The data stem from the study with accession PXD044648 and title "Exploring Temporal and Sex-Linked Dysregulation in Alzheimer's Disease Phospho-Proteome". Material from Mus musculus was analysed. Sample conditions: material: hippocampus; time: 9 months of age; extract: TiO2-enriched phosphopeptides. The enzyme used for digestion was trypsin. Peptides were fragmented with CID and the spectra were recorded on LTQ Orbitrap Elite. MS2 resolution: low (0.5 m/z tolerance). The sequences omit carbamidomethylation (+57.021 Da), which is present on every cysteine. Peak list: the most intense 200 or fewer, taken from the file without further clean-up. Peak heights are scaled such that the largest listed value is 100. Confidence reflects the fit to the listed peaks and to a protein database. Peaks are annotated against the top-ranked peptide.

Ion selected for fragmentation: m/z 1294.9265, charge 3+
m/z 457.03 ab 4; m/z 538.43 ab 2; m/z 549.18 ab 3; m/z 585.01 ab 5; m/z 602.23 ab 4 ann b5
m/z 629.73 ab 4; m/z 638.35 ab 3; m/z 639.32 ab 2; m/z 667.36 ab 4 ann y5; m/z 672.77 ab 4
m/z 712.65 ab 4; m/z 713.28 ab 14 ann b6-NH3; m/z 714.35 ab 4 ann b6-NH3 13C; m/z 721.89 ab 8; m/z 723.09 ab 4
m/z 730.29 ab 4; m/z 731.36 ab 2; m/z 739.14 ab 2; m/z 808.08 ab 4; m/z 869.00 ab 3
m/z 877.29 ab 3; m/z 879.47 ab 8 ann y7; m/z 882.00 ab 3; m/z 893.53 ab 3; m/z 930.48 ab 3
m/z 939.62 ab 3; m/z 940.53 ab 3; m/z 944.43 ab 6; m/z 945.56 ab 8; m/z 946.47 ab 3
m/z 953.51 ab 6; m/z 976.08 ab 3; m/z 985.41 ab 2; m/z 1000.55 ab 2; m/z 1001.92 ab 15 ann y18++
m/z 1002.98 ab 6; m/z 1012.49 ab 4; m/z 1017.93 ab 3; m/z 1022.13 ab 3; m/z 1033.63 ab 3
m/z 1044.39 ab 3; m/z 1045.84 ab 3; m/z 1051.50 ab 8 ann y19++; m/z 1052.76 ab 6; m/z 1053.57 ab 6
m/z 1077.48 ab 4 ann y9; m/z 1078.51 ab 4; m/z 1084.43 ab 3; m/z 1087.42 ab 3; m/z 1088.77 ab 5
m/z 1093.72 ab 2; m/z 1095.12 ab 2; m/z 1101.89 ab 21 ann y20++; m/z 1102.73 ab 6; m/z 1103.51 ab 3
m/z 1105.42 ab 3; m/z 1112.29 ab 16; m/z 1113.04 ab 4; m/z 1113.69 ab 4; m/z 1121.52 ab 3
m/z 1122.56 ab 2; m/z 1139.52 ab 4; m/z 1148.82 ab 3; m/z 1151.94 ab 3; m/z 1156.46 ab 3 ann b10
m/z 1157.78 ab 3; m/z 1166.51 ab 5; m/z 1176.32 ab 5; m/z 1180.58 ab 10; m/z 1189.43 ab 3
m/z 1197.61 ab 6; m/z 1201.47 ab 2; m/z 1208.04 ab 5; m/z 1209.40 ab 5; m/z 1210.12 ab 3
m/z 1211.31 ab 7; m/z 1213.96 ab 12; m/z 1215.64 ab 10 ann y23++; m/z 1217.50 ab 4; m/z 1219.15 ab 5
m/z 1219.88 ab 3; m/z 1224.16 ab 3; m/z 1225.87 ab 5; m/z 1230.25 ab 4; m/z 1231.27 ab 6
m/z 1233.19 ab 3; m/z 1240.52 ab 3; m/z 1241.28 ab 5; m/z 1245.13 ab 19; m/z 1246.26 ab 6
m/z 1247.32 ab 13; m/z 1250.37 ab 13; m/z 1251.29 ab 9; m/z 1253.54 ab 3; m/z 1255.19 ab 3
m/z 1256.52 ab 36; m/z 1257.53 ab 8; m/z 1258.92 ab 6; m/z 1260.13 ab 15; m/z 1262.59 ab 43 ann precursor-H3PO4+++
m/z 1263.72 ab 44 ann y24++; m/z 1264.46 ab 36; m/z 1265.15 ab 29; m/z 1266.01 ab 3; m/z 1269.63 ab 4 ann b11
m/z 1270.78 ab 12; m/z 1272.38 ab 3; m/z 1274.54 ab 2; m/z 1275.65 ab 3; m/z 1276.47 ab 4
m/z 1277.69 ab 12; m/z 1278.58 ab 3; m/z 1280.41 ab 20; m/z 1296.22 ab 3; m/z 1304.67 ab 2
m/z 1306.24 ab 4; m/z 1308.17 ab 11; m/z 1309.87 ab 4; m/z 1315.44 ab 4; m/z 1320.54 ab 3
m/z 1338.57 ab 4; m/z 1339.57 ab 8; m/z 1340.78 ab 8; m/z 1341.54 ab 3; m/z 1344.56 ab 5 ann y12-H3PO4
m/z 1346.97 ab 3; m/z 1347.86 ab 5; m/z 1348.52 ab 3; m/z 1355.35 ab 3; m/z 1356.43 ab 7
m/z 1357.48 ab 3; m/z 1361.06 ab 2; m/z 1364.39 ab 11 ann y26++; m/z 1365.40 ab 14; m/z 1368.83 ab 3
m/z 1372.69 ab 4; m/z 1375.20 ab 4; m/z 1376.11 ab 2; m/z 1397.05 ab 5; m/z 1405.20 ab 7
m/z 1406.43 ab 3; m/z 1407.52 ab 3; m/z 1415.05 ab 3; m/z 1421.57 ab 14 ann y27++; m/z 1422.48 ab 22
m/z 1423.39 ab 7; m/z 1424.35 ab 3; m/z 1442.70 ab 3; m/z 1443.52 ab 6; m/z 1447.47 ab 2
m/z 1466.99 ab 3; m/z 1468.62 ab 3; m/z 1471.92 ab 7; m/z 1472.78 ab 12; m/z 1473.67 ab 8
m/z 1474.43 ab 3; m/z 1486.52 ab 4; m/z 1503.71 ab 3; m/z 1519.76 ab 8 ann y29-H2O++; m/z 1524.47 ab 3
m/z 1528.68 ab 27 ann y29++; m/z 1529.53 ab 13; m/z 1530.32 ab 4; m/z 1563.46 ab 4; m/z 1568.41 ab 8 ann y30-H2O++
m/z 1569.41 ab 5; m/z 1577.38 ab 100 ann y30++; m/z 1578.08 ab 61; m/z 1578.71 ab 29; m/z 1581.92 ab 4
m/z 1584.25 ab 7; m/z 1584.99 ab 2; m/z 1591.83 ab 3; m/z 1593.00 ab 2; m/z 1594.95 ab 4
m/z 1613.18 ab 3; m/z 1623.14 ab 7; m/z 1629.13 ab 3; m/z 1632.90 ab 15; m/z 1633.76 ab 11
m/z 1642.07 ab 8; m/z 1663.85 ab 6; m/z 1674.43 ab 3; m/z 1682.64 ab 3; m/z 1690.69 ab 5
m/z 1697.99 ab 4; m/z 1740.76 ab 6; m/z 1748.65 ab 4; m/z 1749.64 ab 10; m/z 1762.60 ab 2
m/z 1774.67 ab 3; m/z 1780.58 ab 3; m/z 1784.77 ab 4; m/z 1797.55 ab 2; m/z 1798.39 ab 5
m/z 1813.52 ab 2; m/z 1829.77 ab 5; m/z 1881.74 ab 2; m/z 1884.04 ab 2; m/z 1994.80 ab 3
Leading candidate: QEESQQPLTDLSPAGVTVLGAFGDSPT[+79.9663]PTPDHEEPR (confidence 55%); or QEESQQPLTDLSPAGVTVLGAFGDS[+79.9663]PTPTPDHEEPR (confidence 30%); or QEESQQPLTDLSPAGVTVLGAFGDSPTPT[+79.9663]PDHEEPR (confidence 15%)
Too few site-determining ions to place the modification firmly.
Observed mass: 3881.758 Da